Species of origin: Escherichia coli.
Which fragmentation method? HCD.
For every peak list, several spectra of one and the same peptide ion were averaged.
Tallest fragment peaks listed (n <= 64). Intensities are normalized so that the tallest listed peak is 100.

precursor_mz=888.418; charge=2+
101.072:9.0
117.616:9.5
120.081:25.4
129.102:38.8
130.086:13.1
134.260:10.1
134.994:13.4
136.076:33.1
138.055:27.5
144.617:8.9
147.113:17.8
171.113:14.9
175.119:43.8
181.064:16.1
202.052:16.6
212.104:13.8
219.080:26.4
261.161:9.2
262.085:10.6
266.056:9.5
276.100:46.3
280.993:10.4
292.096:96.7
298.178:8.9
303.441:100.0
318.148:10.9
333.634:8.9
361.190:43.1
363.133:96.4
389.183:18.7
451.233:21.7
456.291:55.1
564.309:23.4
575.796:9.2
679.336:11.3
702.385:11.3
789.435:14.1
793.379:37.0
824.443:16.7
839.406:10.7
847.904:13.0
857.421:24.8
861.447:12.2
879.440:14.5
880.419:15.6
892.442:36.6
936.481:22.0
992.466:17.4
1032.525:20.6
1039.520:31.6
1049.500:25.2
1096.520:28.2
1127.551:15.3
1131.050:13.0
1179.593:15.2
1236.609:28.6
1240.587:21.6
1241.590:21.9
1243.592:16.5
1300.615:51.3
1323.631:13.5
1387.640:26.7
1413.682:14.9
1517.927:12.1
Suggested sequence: M(+31.99)QALGFC(+57.02)FSM(+15.99)VPAIR
Confidence: 99%
Formula: C77H122N20O22S3 | Source protein: PTS system mannose-specific EIID component (manZ, P69805) | Taxon: Escherichia coli | Order not fixed by the main ion series: M1-Q2, M10-V11, P12-I14
Labelled peaks:
| m/z | ion |
|---|---|
| 175.119 | y1 |
| 456.291 | y4 |
| 702.385 | y6 |
| 789.435 | y7 |
| 936.481 | y8 |
| 1096.520 | y9 |
| 1243.592 | y10 |
| 1300.615 | y11 |
| 1413.682 | y12 |
| 292.096 | b2 |
| 363.133 | b3 |
| 1032.525 | y9-CH4SO |
| 1179.593 | y10-CH4SO |
| 1236.609 | y11-CH4SO |
| 101.072 | imm(Q) |
| 120.081 | imm(F) |